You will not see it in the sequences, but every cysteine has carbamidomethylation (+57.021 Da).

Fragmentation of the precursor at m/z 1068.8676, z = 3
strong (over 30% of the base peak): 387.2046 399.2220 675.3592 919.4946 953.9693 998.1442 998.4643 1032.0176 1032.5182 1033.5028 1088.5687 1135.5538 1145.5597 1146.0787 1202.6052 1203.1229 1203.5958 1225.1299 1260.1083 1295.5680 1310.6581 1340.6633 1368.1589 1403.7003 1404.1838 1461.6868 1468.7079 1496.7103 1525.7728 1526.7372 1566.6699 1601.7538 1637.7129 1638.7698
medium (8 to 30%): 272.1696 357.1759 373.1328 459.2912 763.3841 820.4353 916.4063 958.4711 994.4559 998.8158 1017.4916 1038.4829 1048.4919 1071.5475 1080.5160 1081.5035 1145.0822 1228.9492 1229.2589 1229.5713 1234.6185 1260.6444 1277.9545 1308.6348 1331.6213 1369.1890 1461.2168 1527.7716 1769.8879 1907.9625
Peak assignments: {"y20^2+ isotope": 1032.5182, "y15": 1525.7728, "y21^2+": 1088.5687, "y25^2+": 1310.6581, "y20^2+": 1032.0176, "y29^2+": 1496.7103, "y18^2+": 953.9693, "y11": 1135.5538, "y26^2+": 1368.1589, "y29^3+": 998.1442, "y7": 675.3592, "y23^2+": 1202.6052, "b4": 399.2220, "y27^2+": 1403.7003, "y9": 919.4946, "y15^2+": 763.3841, "y5": 459.2912, "b9": 916.4063, "y17": 1769.8879, "y28^2+": 1461.2168, "y12": 1234.6185, "int(VADA)": 357.1759, "int(ADAD)": 373.1328, "y10-NH3": 1017.4916}
What it could be:
1) IVADADTDDILGVHMIGPHVTDMISEAGLAK (99%)
Monoisotopic mass: 3203.5843 Da | Intensity explained: 44% | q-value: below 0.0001 | Source protein: Dihydrolipoyl dehydrogenase (BATR1942_10335, A0ABN3ZAN1) | Position in protein: 406-436 | Protein's organism: Bacillus atrophaeus | Observed mass: 3203.581 Da

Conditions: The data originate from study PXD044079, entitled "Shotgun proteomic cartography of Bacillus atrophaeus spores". The origin of the sample is Bacillus atrophaeus ATCC 9372. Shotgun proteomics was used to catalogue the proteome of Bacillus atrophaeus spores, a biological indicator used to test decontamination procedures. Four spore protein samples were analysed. The sample: strain: ATCC 9372; material: spores; extract: SDS-PAGE single band, trypsin digest. Proteins were cut into peptides with trypsin. Spectra were acquired on Q Exactive HF.